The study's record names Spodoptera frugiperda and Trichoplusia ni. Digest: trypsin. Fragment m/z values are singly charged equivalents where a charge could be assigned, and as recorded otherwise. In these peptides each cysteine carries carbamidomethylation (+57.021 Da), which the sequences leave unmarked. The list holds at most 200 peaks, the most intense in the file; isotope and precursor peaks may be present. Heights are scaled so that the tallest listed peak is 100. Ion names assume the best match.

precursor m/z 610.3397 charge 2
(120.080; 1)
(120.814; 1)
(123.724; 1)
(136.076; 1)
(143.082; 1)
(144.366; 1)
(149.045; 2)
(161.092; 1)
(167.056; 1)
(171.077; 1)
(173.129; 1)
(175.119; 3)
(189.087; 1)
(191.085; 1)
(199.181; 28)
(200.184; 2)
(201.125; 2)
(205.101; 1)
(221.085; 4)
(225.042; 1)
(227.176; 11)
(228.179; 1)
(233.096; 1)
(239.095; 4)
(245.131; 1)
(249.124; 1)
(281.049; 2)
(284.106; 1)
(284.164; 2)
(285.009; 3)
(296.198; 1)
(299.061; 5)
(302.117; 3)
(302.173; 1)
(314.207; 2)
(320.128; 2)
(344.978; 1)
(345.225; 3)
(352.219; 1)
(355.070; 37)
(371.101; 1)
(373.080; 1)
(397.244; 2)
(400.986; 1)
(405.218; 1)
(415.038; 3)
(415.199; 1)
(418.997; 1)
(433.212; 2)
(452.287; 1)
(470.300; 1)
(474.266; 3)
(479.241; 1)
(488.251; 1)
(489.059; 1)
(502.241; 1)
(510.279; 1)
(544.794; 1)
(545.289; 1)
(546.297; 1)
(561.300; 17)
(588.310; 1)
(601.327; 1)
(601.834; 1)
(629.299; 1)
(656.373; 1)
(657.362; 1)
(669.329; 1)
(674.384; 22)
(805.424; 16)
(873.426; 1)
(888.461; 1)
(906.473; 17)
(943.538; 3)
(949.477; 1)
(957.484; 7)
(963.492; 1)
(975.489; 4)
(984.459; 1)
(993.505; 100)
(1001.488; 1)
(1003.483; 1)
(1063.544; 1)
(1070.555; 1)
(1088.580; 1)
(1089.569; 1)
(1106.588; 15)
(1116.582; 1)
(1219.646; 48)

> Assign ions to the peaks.
175.119: y1 +R, 345.225: y3 +AV, 474.266: y4 +E, 561.300: y5 +S, 674.384: y6 +L, 805.424: y7 +M, 906.473: y8 +T, 993.505: y9 +S, 1106.588: y10 +L, 227.176: b2 +IL, 314.207: b3 +S, 546.297: b5 +TM, 656.373: y6-H2O, 657.362: y6-NH3, 888.461: y8-H2O, 975.489: y9-H2O, 488.251: y9-H2O++, 1088.580: y10-H2O, 1089.569: y10-NH3, 544.794: y10-H2O++, 545.289: y10-NH3++, 296.198: b3-H2O, 397.244: b4-H2O, 199.181: a2, 161.092: int ST-CO, 171.077: int ST-H2O, 173.129: int LS-CO, 189.087: int ST, 201.125: int LS, 205.101: int TM-CO, 233.096: int TM, 245.131: int ML, 302.117: int STM-H2O, 302.173: int LST, 320.128: int STM, 433.212: int LSTM, 200.184: a2 isotope, 228.179: b2 isotope

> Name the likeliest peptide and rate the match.
ILSTMLSEAVR
Assignment confidence: almost certain, 99%

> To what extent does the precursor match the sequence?
The deviation from the calculated m/z of 610.3394 is +0.5 ppm.

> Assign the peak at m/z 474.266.
What appears at m/z 474.266 is y4, namely the last 4 residues (EAVR), charge 1+.

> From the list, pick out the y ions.
y1, y3, y4, y5, y6, y7, y8, y9 and y10.